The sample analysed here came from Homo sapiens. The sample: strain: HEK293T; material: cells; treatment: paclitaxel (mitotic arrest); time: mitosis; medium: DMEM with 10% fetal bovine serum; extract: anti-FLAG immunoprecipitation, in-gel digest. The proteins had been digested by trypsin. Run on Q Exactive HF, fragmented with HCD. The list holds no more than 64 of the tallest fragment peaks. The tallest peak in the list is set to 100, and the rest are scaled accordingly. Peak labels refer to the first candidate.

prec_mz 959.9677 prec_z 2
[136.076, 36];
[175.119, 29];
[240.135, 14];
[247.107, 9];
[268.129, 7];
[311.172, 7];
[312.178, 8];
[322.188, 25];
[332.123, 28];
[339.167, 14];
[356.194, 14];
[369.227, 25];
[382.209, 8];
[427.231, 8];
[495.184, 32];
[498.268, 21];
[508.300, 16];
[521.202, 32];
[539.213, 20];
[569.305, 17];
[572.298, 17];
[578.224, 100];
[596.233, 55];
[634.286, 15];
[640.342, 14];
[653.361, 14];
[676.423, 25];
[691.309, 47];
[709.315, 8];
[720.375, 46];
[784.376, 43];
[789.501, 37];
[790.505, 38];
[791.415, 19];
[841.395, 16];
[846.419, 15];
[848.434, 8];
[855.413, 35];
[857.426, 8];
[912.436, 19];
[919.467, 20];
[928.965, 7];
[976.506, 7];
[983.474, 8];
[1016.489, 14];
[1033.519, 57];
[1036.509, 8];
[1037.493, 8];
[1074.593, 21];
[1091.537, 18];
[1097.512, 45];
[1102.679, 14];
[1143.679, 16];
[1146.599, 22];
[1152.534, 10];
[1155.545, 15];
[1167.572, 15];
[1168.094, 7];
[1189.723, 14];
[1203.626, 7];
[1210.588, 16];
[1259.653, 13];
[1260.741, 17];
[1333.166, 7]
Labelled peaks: 855.413 (y_7); 498.268 (b_4); 569.305 (b_5 +A); 640.342 (b_6 +A); 136.076 (imm Y)
Shortlist:
1. [Carbamidomethyl]-LVPMAAHEASSLYSEEK - 0.20
2. LVPM[Carbamidomethyl]AAHEASSLYSEEK - 0.05
The peaks do not settle the modification site.
Observed mass: 1917.921 Da